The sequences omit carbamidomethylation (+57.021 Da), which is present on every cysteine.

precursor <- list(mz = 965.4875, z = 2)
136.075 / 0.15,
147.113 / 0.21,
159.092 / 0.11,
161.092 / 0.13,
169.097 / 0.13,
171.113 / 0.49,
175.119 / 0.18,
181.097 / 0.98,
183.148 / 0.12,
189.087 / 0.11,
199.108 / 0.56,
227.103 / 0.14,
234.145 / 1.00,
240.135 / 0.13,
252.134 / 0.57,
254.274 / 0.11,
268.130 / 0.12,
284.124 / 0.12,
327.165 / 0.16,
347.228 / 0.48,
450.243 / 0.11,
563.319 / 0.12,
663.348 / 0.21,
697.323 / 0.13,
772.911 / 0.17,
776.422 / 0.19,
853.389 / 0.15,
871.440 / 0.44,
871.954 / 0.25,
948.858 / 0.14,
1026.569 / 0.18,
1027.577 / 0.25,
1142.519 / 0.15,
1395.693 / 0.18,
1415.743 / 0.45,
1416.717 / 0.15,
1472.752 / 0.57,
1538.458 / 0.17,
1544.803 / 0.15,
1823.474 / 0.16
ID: TTPSAGPEYHLLQGMLSK
Estimated confidence: firm
Calculated monoisotopic mass: 1928.9666 Da
Precursor error: -3.2 ppm
Bonds covered: 9 of 17
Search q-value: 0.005
Observed mass: 1928.960 Da
Fragment assignments: immonium Y at 136.075; y(1) at 147.113; y(2) at 234.145; GPE internal at 284.124; y(3) at 347.228; y(6) at 663.348; y(7) at 776.422; y(9) at 1026.569; b(13) at 1395.693; y(12) at 1415.743; y(13) at 1472.752

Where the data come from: The sample: organism: bioreactor microbial community (Methylocystis, Pseudoxanthomonas, Meiothermus); treatment: methane with selenate as electron acceptor. The digest was prepared with trypsin. Fragmentation: HCD; instrument: Q Exactive Plus.